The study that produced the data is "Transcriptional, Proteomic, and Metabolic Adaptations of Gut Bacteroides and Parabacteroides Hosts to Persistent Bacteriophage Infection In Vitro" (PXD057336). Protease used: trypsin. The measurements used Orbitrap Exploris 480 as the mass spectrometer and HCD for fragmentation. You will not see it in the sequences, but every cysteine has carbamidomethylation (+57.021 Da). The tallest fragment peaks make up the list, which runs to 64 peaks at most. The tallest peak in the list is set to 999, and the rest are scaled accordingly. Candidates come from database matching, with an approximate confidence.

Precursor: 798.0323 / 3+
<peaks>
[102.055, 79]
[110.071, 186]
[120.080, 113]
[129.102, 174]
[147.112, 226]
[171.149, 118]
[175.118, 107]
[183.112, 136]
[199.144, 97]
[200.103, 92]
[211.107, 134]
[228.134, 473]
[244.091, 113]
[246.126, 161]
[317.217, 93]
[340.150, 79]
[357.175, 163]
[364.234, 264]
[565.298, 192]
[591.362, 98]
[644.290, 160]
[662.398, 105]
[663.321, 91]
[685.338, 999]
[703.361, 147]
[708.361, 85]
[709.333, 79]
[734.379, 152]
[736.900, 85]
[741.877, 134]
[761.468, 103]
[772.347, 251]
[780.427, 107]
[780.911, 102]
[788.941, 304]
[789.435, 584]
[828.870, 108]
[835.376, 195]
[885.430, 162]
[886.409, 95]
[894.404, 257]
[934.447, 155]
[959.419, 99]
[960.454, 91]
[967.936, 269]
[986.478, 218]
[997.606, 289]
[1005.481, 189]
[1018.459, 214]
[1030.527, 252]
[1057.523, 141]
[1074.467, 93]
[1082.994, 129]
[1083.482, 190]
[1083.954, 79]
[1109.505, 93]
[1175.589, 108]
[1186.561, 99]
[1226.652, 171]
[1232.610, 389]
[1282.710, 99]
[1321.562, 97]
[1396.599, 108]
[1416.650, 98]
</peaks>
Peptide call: LNETFNQETEEATLQNM[+15.9949]HAR
Conf.: confident
Modified residues: oxidation on M17
Intensity explained: 34%
Cleavages seen: 12 of 19
Observed mass: 2391.075 Da
Residues the ladder does not order: L1-N2, N6-E8, T9-E10, N16-A19
What each peak is: 175.118 -> y1 | 644.290 -> y5 | 772.347 -> y6 | 885.430 -> y7 | 986.478 -> y8 | 1057.523 -> y9 | 1186.561 -> y10 | 1416.650 -> y12 | 894.404 -> y15++ | 967.936 -> y16++ | 1018.459 -> y17++ | 1082.994 -> y18++ | 228.134 -> b2 | 357.175 -> b3 | 1109.505 -> b19++ | 828.870 -> y14-NH3++ | 1074.467 -> y18-NH3++ | 211.107 -> b2-NH3 | 340.150 -> b3-NH3 | 959.419 -> b8-NH3 | 102.055 -> imm(E) | 110.071 -> imm(H) | 120.080 -> imm(F)
Probable second peptide in the scan: ILHGGLAVGDSGSDGIK [z=2] - 147.112 -> y1 | 317.217 -> y3 | 364.234 -> b3 | 591.362 -> b6 | 662.398 -> b7 | 761.468 -> b8 | 835.376 -> y9 | 934.447 -> y10 | 1005.481 -> y11 | 1175.589 -> y13 | 1232.610 -> y14